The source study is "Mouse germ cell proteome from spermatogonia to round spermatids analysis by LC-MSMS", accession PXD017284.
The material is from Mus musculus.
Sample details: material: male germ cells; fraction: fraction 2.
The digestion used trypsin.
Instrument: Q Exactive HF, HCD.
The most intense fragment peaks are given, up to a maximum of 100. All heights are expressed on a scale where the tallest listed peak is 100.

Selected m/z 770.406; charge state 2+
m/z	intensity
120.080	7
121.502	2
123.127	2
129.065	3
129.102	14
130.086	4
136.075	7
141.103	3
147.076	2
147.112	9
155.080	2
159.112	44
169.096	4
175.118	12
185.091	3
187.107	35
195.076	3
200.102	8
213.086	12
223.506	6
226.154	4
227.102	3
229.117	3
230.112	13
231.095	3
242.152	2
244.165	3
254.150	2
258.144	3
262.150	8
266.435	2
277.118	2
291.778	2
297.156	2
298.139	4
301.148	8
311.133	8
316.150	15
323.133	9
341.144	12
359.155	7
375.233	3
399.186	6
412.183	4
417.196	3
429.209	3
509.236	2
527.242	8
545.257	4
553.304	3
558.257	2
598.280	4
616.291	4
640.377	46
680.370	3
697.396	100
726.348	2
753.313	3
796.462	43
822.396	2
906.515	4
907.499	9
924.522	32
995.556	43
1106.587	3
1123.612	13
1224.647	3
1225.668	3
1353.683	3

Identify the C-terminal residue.
R (arginine).

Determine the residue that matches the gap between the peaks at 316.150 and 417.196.
The interval measures 101.046 and matches threonine (T), residue mass 101.048.

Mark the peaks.
mz,ion
175.118,y1
262.150,y2
375.233,y3
640.377,y6
697.396,y7
796.462,y8
924.522,y9
995.556,y10
1123.612,y11
187.107,b2
316.150,b3
417.196,b4
545.257,b5
616.291,b6
680.370,y7-NH3
906.515,y9-H2O
907.499,y9-NH3
1106.587,y11-NH3
553.304,y11-H2O++
169.096,b2-H2O
298.139,b3-H2O
399.186,b4-H2O
527.242,b5-H2O
598.280,b6-H2O
159.112,a2
155.080,internal GP
200.102,internal QA
213.086,internal ET-H2O
229.117,internal VE
230.112,internal TQ
231.095,internal ET
254.150,internal VGP
301.148,internal TQA
341.144,internal ETQ-H2O
359.155,internal ETQ
429.209,internal TQAQ

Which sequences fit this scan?
SVETQAQVGPPALSR (99%)

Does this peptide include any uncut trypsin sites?
No.

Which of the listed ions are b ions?
b2, b3, b4, b5 and b6.

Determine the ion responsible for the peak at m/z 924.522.
The peak at m/z 924.522 is assigned to y9, which represents the last 9 residues (QVGPPALSR), charge 1+.